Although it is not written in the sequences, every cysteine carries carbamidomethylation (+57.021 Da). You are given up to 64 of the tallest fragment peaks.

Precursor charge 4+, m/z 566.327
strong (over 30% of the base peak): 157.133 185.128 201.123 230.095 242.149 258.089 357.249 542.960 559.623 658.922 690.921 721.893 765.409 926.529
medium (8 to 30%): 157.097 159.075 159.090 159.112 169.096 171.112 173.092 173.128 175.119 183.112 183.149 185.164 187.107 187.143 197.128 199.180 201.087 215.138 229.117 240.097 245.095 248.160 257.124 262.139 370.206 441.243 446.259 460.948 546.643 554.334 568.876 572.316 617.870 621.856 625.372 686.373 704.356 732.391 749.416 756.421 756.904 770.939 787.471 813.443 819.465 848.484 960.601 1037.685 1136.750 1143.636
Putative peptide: ALLQQAPCPM[Oxidation]VVVRPTKPIK
Reliability: 90%
Elemental formula: C101H176N28O26S2 | Matched intensity: 33% | Backbone bonds with an ion: 8 of 19 | Precursor neutral mass: 2261.279 Da | Stretches of unproven order: A1-L2, L3-Q5, P9-M10, V12-K17, P18-K20
Fragment matches:
y3 357.249
y9 1037.685
y10 1136.750
y10^2 568.876
y12^2 690.921
y12^3 460.948
y13^2 770.939
y14^2 819.465
y14^3 546.643
b2 185.128
b5 554.334
b6 625.372
y12-CH4SO^2 658.922
a2 157.133
int LQQ 370.206
int LQQA 441.243

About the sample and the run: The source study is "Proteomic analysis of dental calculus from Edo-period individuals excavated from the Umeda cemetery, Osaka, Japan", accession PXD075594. Digestion was done with trypsin. The fragmentation method was HCD, and the measurements were made on Q Exactive Plus.